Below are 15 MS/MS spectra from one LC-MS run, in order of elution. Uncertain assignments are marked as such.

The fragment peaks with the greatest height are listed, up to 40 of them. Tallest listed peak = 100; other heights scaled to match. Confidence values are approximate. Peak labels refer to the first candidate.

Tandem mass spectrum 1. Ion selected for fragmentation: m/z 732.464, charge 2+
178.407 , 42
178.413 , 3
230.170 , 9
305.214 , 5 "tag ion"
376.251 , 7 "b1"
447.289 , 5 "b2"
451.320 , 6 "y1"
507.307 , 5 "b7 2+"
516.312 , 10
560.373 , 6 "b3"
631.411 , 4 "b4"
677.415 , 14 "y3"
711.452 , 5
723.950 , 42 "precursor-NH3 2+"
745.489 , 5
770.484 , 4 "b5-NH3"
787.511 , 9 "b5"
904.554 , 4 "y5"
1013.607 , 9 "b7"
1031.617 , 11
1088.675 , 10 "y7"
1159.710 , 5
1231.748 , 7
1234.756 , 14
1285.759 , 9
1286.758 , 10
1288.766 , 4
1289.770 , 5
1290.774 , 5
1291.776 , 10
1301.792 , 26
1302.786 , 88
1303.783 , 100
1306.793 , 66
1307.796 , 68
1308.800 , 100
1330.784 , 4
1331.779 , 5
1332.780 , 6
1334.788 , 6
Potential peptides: {"(tmtpro)-AAIARPEK(tmtpro)": 0.70}

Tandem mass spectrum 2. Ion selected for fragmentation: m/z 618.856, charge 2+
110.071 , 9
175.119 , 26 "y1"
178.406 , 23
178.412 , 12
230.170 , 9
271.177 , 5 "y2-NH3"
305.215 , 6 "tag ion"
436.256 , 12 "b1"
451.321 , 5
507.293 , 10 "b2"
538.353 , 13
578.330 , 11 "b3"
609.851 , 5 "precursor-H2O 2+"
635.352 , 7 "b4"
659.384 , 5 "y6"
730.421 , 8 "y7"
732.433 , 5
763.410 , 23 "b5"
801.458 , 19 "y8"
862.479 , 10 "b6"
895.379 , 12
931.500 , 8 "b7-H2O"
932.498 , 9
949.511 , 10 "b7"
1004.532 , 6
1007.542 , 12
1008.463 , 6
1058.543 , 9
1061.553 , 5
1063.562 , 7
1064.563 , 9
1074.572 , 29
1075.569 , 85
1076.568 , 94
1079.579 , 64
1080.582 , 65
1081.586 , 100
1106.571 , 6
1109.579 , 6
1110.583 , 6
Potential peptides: {"(tmtpro)-MAAGQVSIR": 0.99}
Theoretical neutral mass: 1235.6981 Da; Backbone bonds with an ion: 8 of 8; Protein: 3-oxoacyl-[acyl-carrier-protein] synthase, mitochondrial (OXSM, Q9NWU1); Species: Homo sapiens

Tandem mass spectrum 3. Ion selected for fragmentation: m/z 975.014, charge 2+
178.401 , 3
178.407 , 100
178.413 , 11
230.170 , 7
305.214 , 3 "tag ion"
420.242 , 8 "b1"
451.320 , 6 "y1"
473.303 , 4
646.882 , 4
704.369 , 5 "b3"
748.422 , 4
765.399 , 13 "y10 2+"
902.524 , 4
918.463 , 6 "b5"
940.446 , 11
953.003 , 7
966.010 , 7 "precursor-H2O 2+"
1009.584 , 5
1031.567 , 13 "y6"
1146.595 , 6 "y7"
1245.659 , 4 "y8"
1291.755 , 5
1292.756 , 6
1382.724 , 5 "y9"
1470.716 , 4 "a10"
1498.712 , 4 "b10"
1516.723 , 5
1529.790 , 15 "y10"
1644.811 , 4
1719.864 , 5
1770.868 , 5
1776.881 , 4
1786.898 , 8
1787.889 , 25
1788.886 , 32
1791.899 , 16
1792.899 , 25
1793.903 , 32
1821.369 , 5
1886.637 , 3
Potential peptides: {"(tmtpro)-DFHVDEQTTVK(tmtpro), carrying a sodium ion in place of a proton (+21.982 Da) at an undetermined site": 0.90}
Protein: Alpha-1-antiproteinase (SERPINA1, P34955); Species: Bos taurus

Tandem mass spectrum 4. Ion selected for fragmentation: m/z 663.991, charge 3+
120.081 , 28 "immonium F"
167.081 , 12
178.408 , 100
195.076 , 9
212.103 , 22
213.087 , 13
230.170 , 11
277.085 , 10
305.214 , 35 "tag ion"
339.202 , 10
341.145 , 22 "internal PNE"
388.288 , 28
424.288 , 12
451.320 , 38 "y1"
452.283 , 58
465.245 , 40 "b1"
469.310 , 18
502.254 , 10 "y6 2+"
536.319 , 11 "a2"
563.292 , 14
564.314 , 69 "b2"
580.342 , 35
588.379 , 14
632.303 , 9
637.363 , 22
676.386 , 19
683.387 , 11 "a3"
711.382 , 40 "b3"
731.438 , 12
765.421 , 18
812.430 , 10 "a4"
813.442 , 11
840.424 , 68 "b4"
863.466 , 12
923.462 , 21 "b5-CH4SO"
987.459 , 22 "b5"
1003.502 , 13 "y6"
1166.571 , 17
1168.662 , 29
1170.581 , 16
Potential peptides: {"(tmtpro)-C(cam)VFEM(ox)PNEN(-nh3)DK(tmtpro)": 0.35, "(tmtpro)-C(cam)VFEM(ox)PN(-nh3)ENDK(tmtpro)": 0.35}
These differ only in where the modification sits.

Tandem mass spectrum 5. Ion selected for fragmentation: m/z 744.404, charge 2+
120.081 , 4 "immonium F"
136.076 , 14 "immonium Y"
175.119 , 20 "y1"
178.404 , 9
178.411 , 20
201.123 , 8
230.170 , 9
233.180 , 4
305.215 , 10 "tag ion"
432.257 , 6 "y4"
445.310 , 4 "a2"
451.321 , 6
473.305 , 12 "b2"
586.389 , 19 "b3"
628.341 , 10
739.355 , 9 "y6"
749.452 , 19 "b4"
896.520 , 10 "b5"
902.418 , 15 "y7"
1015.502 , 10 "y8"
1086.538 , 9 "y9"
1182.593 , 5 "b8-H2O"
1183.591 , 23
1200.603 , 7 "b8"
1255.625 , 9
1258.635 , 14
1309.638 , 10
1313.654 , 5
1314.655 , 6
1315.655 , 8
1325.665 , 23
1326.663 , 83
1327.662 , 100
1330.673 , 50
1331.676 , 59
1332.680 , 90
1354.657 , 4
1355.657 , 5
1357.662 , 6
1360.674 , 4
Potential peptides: {"(tmtpro)-PALYFC(cam)GSIR": 0.99}
Theoretical neutral mass: 1486.7927 Da; Backbone bonds with an ion: 8 of 9; Protein: 5-hydroxymethyl-dUMP N-hydrolase (DNPH1, O43598); Species: Homo sapiens

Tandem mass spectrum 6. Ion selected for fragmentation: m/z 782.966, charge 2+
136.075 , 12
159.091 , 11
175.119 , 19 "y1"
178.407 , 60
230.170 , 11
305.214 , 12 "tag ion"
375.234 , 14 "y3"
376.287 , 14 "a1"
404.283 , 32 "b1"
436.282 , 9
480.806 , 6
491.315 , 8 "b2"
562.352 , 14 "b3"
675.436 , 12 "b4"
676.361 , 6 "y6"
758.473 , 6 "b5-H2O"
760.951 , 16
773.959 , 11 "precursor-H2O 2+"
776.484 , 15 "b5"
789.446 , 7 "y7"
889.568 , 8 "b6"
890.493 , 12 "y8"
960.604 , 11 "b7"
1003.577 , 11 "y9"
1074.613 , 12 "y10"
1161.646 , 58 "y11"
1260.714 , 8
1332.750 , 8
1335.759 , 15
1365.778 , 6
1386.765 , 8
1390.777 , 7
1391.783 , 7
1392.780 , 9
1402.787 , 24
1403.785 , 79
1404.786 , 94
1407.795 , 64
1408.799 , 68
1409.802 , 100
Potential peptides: {"(tmtpro)-VSALTLATETVR": 0.99}
Theoretical neutral mass: 1563.9157 Da; Backbone bonds with an ion: 9 of 11; Protein: T-complex protein 1 subunit delta (CCT4, P50991); Species: Homo sapiens

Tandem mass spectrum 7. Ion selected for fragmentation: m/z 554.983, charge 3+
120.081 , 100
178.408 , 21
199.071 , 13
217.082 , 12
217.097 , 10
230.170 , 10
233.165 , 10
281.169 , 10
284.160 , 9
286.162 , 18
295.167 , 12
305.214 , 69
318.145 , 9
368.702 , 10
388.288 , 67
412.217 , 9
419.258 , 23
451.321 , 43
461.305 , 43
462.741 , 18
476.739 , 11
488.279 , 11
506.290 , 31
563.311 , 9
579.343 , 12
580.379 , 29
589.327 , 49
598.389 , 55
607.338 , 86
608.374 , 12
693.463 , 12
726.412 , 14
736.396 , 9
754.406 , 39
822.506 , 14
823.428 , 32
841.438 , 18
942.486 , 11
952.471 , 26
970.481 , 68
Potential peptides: no reliable match

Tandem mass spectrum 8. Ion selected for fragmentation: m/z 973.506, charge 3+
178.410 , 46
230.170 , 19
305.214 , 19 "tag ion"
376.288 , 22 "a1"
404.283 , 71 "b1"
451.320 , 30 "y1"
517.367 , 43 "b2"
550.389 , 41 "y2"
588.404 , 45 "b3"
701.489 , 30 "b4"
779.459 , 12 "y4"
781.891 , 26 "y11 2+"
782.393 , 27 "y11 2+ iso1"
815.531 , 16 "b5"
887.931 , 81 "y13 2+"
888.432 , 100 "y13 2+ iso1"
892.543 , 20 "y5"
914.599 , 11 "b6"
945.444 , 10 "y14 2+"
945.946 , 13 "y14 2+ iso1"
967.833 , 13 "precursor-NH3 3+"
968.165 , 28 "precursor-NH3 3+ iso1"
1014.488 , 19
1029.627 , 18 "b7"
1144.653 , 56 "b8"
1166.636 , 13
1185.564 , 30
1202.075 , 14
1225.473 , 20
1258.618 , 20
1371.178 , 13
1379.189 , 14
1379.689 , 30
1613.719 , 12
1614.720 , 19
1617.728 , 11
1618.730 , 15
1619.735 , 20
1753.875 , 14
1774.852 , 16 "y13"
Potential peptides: {"(tmtpro)-VIAINVDDPDAANYNDINDVK(tmtpro) plus a sodium ion in place of a proton (+21.982 Da), site not determined": 0.90}
Protein: Inorganic pyrophosphatase (PPA1, Q15181); Species: Homo sapiens

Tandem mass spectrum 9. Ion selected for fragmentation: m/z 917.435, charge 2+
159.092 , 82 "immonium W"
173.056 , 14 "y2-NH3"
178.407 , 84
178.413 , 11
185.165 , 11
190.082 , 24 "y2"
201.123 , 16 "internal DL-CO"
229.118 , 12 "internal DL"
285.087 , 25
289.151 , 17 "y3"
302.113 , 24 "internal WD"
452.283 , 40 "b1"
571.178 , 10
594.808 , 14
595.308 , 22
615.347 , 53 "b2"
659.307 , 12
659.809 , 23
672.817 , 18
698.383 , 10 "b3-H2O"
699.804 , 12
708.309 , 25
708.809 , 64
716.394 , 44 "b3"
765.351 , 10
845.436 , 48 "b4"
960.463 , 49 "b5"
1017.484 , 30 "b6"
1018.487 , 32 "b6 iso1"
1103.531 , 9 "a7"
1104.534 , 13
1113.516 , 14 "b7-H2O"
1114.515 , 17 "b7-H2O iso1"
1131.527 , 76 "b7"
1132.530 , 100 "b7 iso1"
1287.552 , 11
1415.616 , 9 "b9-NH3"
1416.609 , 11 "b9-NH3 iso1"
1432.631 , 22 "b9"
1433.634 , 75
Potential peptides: {"(tmtpro)-FYTEDGNWDLVGN": 0.99}
Theoretical neutral mass: 1832.8542 Da; Backbone bonds with an ion: 10 of 12

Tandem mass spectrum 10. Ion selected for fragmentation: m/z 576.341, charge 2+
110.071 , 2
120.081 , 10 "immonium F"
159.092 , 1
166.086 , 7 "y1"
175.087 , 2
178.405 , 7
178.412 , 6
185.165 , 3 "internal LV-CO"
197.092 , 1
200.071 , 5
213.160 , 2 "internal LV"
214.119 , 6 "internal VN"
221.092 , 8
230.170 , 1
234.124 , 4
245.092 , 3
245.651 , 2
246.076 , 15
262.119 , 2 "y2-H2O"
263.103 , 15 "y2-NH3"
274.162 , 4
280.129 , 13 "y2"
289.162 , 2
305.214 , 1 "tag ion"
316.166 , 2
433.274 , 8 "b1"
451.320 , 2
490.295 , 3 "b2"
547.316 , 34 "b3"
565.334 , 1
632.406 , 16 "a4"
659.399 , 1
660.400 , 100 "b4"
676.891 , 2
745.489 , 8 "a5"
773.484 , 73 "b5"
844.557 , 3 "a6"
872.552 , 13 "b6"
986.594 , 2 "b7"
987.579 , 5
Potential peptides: {"(tmtpro)-QGGLLVNF": 0.99}
Theoretical neutral mass: 1150.6671 Da; Backbone bonds with an ion: 7 of 7; Protein: Cullin-associated NEDD8-dissociated protein 1 (CAND1, Q86VP6); Species: Homo sapiens

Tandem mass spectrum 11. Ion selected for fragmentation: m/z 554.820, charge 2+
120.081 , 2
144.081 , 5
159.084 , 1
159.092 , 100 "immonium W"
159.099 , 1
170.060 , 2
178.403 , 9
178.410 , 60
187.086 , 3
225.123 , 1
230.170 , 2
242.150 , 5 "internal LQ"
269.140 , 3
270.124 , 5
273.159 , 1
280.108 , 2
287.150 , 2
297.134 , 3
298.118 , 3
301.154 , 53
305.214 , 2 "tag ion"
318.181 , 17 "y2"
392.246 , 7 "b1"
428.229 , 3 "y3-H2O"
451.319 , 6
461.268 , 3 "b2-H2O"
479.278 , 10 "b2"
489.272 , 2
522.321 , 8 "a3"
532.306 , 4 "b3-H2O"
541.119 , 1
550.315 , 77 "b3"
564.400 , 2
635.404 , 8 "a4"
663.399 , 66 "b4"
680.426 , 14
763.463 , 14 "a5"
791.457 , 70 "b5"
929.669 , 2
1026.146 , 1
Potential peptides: {"(tmtpro)-SSALQWL": 0.95}
Theoretical neutral mass: 1107.6249 Da; Backbone bonds with an ion: 5 of 6; Protein: Leukotriene A-4 hydrolase (LTA4H, P09960); Species: Homo sapiens

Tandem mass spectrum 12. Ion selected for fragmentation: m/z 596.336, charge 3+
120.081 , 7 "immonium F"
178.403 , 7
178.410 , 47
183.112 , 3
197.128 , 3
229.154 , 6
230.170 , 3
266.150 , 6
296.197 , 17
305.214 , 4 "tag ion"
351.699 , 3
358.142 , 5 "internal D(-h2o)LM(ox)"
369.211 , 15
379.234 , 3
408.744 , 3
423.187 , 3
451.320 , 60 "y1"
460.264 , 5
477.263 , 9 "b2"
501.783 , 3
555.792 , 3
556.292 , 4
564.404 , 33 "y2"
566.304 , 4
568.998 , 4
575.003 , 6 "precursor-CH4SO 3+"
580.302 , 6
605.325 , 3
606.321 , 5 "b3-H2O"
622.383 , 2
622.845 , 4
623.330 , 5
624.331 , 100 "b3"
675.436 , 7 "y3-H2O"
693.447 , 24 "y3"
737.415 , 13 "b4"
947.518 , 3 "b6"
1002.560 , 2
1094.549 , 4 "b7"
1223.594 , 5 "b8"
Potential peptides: {"(tmtpro)-DGFID(-h2o)LM(ox)ELK(tmtpro)": 0.90}
Theoretical neutral mass: 1785.9832 Da; Backbone bonds with an ion: 7 of 9

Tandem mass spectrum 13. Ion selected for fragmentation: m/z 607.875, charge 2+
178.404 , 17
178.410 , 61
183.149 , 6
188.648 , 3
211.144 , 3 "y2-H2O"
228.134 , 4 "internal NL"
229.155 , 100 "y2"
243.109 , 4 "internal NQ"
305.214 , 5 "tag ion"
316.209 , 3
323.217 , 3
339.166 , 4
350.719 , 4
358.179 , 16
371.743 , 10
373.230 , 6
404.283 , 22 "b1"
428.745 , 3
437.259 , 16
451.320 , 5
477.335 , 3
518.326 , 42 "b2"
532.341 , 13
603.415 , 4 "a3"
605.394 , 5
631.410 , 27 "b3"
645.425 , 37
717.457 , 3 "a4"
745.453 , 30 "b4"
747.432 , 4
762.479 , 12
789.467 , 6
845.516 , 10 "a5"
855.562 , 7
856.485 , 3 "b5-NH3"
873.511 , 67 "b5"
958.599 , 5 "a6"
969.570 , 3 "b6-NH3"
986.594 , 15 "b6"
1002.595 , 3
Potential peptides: {"(tmtpro)-VNLNQIPL": 0.99}
Theoretical neutral mass: 1213.7355 Da; Backbone bonds with an ion: 6 of 7; Protein: SPRY domain-containing protein 7 (SPRYD7, Q5W111); Species: Homo sapiens

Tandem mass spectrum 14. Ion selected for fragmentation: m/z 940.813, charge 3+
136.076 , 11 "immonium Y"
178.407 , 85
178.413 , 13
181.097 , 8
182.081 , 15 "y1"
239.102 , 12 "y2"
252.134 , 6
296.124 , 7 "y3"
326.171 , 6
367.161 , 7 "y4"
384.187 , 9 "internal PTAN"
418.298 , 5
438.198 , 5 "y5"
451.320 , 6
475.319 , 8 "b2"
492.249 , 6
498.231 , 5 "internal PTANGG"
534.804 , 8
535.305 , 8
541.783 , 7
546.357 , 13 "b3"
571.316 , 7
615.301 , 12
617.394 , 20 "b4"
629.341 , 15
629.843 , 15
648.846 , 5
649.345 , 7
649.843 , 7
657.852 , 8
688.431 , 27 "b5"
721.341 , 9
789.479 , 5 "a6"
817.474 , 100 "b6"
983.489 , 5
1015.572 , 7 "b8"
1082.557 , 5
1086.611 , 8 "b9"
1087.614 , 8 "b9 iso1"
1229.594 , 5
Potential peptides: {"(tmtpro)-GLAAAEPTANGGLALASIEDQGAAAGGY": 0.90}
Theoretical neutral mass: 2819.4262 Da; Backbone bonds with an ion: 12 of 27; Protein: Neutral amino acid transporter B(0) (SLC1A5, Q15758); Species: Homo sapiens

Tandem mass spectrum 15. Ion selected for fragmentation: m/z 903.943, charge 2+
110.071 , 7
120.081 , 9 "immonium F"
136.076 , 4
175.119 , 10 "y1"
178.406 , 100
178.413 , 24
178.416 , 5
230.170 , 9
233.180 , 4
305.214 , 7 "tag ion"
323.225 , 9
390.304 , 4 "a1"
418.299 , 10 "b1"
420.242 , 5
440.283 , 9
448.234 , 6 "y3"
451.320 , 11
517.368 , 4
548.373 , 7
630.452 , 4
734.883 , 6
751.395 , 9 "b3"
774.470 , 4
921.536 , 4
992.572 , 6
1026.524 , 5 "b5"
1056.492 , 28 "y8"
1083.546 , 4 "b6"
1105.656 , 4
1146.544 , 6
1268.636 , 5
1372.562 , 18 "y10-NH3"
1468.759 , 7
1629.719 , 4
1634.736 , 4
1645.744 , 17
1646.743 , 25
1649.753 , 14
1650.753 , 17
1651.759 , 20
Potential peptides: {"(tmtpro)-LW(diox)DFQGFEC(cam)IR": 0.90}
Theoretical neutral mass: 1805.8731 Da; Backbone bonds with an ion: 6 of 10; Protein: Platelet-activating factor acetylhydrolase IB subunit beta (PAFAH1B1, P43034); Species: Homo sapiens

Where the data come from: Species: Homo sapiens. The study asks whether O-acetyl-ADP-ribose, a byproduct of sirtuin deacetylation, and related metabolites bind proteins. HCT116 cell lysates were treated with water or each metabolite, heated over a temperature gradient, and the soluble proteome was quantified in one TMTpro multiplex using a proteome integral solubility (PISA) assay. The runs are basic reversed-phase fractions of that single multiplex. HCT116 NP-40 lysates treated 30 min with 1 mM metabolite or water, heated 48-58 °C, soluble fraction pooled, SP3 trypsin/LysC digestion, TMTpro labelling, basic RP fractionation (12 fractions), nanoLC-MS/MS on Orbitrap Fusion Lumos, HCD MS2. Recorded for this sample: strain: HCT116; material: cell lysate; extract: soluble fraction after 48-58 °C heat gradient; multiplexed treatments: water control, O-acetyl-ADP-ribose, ADP-ribose, nicotinamide, NAD, AMP (1 mM each). Proteolytic enzyme: trypsin. These are HCD spectra acquired on Orbitrap Fusion Lumos.